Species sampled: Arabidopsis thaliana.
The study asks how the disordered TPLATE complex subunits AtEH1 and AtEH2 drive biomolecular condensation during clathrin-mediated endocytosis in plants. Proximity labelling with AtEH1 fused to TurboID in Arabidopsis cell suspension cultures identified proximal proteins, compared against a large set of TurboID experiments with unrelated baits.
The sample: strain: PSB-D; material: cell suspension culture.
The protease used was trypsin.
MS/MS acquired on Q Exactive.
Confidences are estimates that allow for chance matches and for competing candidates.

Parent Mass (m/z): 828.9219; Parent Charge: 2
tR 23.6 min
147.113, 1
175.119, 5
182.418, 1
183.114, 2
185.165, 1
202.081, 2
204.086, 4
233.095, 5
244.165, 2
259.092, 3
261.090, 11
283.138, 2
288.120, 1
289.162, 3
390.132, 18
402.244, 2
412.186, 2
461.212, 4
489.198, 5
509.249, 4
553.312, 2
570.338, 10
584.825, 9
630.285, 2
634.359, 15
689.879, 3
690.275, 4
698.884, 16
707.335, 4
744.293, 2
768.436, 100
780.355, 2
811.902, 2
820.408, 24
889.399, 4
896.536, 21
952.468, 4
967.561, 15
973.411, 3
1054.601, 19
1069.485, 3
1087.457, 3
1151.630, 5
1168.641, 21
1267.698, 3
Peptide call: MEEVNSAKPTPALNR 99%
PTMs: none | Chemical formula: C69H117N21O24S | Measured neutral mass: 1655.829 Da | Order not shown by the fragments: M1-E2, P9-T10, P11-A12
Explained peaks: y1 +R 175.119, y2 +N 289.162, y3 +L 402.244, y5 +PA 570.338, y7 +PT 768.436, y8 +K 896.536, y9 +A 967.561, y10 +S 1054.601, y11 +N 1168.641, y11^2+ 584.825, y12 +V 1267.698, y12^2+ 634.359, y13^2+ +E 698.884, b2 +ME 261.090, b3 +E 390.132, b4 +V 489.198, b6 +NS 690.275, b8 +AK 889.399, y5-17 553.312, y11-17 1151.630, y13-18^2+ 689.879, b7-17 744.293, b10-18 1069.485, a2 233.095, precursor-17^2+ 820.408, NS internal 202.081, EE internal 259.092